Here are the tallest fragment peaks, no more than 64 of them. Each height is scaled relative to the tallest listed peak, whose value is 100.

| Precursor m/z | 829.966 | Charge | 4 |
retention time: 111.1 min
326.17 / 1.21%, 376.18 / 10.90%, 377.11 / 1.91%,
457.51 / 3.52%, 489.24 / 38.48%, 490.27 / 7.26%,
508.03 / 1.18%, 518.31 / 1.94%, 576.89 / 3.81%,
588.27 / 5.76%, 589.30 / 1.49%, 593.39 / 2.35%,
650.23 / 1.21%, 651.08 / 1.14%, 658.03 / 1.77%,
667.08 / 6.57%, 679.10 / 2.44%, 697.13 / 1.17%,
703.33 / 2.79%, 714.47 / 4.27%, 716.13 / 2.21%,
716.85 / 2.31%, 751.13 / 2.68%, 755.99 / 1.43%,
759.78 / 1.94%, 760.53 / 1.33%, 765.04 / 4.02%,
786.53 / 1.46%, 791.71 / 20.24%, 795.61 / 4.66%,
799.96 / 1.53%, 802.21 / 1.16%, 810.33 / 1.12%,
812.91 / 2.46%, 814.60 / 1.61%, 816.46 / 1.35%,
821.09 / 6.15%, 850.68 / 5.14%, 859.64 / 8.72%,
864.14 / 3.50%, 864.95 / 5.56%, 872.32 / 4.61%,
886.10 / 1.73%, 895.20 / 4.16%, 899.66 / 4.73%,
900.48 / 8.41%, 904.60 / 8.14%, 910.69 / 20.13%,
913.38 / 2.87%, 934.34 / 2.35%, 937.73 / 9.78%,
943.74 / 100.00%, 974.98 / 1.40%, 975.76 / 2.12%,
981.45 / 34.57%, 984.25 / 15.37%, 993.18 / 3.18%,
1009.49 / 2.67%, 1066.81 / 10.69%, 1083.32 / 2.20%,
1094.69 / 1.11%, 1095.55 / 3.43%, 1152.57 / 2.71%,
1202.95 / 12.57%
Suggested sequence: (+229.16)-PMNPLITGVFGATAGAASVFGNTPLDVIK(+229.16)
Posterior probability: 0.99
Mods: a TMT 6/10/11-plex tag on the N-terminus and a TMT 6/10/11-plex tag on K29
Elemental formula: C146[13C]8H248N34[15N]2O42S
Share of listed intensity explained: 60%
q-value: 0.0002
From protein: Tricarboxylate transport protein, mitochondrial (Slc25a1, Q8JZU2)
Measured neutral mass: 3315.835 Da
Residues whose order the peaks leave open: P1-V9, A12-A14, G15-A17, G21-T23, P24-L25
Fragment ions: [(376.18, "y1"), (377.11, "y1 iso1"), (489.24, "y2"), (490.27, "y2 iso1"), (588.27, "y3"), (589.30, "y3 iso1"), (593.39, "y9++"), (703.33, "y4"), (859.64, "y15++"), (900.48, "b17++"), (913.38, "y6"), (934.34, "b18-H2O++"), (943.74, "b18++"), (981.45, "y18++"), (984.25, "b19-H2O++"), (993.18, "b19++"), (1009.49, "y19++"), (1066.81, "b20++"), (1083.32, "y20++"), (1152.57, "b9")]

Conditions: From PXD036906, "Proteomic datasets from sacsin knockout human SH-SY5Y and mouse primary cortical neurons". The sample derives from Mus musculus. enzyme=trypsin. Fragmentation | CID. Fragment m/z values are accurate only to about 0.5.